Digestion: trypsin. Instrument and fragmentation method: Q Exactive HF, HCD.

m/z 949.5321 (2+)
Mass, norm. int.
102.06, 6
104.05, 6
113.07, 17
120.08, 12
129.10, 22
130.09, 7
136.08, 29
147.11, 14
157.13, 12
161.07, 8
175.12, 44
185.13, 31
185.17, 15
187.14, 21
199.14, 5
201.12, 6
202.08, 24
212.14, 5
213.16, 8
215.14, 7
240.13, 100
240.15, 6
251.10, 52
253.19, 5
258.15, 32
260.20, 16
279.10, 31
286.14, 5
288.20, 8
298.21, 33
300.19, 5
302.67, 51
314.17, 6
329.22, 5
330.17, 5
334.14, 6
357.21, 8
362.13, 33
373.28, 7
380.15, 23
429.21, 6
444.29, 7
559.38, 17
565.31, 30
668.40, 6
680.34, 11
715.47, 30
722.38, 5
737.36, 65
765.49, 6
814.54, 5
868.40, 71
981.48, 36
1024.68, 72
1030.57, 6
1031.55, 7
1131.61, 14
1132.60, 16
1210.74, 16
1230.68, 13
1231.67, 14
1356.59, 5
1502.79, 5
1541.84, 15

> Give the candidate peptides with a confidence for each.
GTVVDDTGEPLVGVSVILK
Estimated probability: 99%

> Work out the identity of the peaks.
147.11 [y1+]; 260.20 [y2+]; 373.28 [y3+]; 559.38 [y5+]; 715.47 [y7+]; 814.54 [y8+]; 1024.68 [y10+]; 1210.74 [y12+]; 1541.84 [y15+]; 258.15 [b3+]; 357.21 [b4+]; 129.10 [y1-H2O+]; 130.09 [y1-NH3+]; 240.13 [b3-H2O+]; 329.22 [a4+]; 300.19 [internal TVV]; 314.17 [internal VVD]; 102.06 [immonium E]

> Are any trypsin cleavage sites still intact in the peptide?
It has none.

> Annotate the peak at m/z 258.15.
At m/z 258.15 the ion is b3+, which denotes the first 3 residues (GTV), charge 1+.

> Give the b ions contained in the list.
b3 and b4.

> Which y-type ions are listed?
y1, y2, y3, y5, y7, y8, y10, y12 and y15.